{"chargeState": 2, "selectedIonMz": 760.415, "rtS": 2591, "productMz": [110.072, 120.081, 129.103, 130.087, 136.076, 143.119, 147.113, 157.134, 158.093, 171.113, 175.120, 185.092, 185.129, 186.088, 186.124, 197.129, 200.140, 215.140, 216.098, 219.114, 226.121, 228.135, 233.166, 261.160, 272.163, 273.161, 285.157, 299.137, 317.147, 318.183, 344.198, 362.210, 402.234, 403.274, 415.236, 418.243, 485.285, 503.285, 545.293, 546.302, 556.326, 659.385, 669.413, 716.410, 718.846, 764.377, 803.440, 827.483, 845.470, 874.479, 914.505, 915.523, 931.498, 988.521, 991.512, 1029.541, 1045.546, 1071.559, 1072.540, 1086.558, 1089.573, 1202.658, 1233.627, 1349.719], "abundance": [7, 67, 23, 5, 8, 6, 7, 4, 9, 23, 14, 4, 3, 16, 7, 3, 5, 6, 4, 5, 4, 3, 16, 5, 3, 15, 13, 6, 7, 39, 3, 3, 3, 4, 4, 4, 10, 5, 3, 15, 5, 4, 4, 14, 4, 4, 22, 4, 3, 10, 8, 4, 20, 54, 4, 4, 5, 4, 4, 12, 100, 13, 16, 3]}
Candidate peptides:
* VAFITGGASGIGAATAR (99%)
PTMs: none
Elemental formula: C66H110N20O21
Calculated mass: 1518.8154 Da
Share of listed intensity explained: 67%
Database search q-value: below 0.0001
Order taken from the database: V1-A2, G12-A13, A14-A16
Fragment annotation: 120.081 is imm F, 143.119 is a2, 158.093 is y1-17, 171.113 is b2, 175.120 is y1, 197.129 is int(IT-18), 215.140 is int(IT), 216.098 is int(TGG), 219.114 is int(AF), 228.135 is int(GIG), 233.166 is int(FI-28), 261.160 is int(FI), 272.163 is int(ITG), 318.183 is b3, 344.198 is int(FIT-18), 362.210 is int(FIT), 418.243 is y4, 545.293 is y13^2+, 546.302 is y6, 659.385 is y7, 716.410 is y8, 803.440 is y9, 874.479 is y10, 931.498 is y11, 988.521 is y12, 1071.559 is y13-18, 1072.540 is y13-17, 1089.573 is y13, 1202.658 is y14, 1349.719 is y15
Looks chimeric with: NAVFGDSSALAPGGVR, 2+, precursor 759.39. Ions: 186.088 is b2, 285.157 is b3, 485.285 is y5, 556.326 is y6, 669.413 is y7, 827.483 is y9, 914.505 is y10, 1029.541 is y11, 1086.558 is y12, 1233.627 is y13

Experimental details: The digesting enzyme was trypsin. Method used for fragmentation: HCD.